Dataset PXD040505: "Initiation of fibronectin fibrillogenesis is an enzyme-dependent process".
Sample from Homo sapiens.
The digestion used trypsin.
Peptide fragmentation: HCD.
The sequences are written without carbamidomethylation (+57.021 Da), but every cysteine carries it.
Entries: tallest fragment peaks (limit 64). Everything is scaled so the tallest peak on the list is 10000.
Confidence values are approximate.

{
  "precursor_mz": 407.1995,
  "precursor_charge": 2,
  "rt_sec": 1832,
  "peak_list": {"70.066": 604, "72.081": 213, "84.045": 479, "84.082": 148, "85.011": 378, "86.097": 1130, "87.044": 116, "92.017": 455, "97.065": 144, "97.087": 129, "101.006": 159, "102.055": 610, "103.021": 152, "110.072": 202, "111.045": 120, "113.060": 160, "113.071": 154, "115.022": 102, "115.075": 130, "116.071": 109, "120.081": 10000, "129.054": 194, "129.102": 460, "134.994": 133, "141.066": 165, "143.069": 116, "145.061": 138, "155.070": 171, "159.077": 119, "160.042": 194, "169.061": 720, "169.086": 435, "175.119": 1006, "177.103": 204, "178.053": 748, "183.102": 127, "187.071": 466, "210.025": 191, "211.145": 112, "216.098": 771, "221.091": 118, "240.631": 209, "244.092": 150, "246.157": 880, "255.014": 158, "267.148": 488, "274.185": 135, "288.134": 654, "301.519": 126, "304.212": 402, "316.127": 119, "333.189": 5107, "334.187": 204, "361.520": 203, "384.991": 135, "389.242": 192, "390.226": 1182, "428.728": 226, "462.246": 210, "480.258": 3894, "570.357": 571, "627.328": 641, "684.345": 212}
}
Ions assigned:
ion	m/z
immonium E-H2O	84.05
a1	102.06
immonium F	120.08
a2	159.08
b2-H2O	169.06
y1	175.12
b2	187.07
y4²⁺	240.63
y2	246.16
b3-H2O	316.13
y3	333.19
y4-H2O	462.25
y4	480.26
y5	627.33
y6	684.35
Top hit: EGFFSAR - 99%
Modifications: none
Molecular formula: C37H52N10O11
Precursor mass error: +3.4 ppm
Protein match: Fibrinogen beta chain (FGB, P02675)
Taxon: Homo sapiens
Neutral mass: 812.384 Da
Peptide ends: one end was not made by the enzyme
Order not shown by the fragments: none